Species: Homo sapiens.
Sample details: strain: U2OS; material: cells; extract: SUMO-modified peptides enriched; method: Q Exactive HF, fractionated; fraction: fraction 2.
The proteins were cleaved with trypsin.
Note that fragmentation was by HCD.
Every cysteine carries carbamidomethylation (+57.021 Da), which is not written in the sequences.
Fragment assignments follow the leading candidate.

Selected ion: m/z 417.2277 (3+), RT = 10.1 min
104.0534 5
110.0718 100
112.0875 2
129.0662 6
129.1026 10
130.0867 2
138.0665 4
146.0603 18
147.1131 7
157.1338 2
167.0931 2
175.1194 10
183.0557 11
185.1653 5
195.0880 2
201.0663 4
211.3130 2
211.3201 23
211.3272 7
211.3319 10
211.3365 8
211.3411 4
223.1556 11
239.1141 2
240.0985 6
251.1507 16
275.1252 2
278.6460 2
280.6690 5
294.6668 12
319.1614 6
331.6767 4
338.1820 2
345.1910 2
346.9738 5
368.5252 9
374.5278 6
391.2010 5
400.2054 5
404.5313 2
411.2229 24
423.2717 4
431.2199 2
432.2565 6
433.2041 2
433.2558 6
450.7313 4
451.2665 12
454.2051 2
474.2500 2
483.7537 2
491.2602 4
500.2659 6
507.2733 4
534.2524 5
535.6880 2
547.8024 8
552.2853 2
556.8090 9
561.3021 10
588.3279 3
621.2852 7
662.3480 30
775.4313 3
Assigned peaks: 147.1131 y1 +K | 432.2565 y3 +ER | 561.3021 y4 +E | 662.3480 y5 +T | 331.6767 y5^2 | 400.2054 y6^2 +H | 500.2659 y8^2 +SL | 556.8090 y9^2 +L | 251.1507 b2 +HL | 338.1820 b3 +S | 451.2665 b4 +L | 588.3279 b5 +H | 294.6668 b5^2 | 345.1910 b6^2 +T | 552.2853 b9^2 +EER | 129.1026 y1-H2O | 130.0867 y1-NH3 | 391.2010 y6-H2O^2 | 491.2602 y8-H2O^2 | 547.8024 y9-H2O^2 | 433.2558 b4-H2O | 223.1556 a2 | 423.2717 a4 | 411.2229 precursor-H2O^3 | 239.1141 internal HT | 110.0718 immonium H | 112.0875 immonium R-NH3
Leading candidate: HLSLHTEERK (prob. 0.99)
Elemental formula: C53H88N18O17
Theoretical neutral mass: 1248.6575 Da
Intensity explained: 60%
Source protein: Zinc finger protein 827 (ZNF827, Q17R98)
Species: Homo sapiens
Residues the ladder does not order: E8-R9